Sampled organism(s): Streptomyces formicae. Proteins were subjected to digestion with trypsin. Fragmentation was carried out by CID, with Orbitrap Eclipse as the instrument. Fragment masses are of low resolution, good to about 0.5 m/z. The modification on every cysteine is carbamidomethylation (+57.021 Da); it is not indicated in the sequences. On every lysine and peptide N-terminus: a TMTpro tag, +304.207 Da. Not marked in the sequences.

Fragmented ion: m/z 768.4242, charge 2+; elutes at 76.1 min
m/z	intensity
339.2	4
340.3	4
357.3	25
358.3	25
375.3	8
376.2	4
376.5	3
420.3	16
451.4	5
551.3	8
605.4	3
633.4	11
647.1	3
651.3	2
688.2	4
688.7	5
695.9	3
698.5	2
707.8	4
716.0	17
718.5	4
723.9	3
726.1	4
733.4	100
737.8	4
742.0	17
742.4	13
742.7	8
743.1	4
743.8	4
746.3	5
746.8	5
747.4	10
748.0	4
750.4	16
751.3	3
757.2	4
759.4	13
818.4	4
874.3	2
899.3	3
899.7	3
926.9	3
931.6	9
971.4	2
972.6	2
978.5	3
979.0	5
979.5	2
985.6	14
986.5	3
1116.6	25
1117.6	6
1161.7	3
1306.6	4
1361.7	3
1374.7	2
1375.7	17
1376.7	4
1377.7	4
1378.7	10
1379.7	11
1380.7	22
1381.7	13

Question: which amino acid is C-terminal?
Arginine [R].

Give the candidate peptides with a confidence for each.
DMPGLITETVR
How sure: high
Also possible: n/a

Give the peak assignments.
375.3  y3
605.4  y5
718.5  y6
985.6  y9
1116.6  y10
420.3  b1
551.3  b2
818.4  b5
931.6  b6
1161.7  b8
1361.7  b10
357.3  y3-H2O
759.4  p-H2O(2+)
986.5  y9+i
1117.6  y10+i

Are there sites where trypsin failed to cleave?
None.

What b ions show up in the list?
b1, b2, b5, b6, b8 and b10.

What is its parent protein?
Alpha-1,4-glucan:maltose-1-phosphate maltosyltransferase (glgE, A0A291QGE6), residues 362 to 372.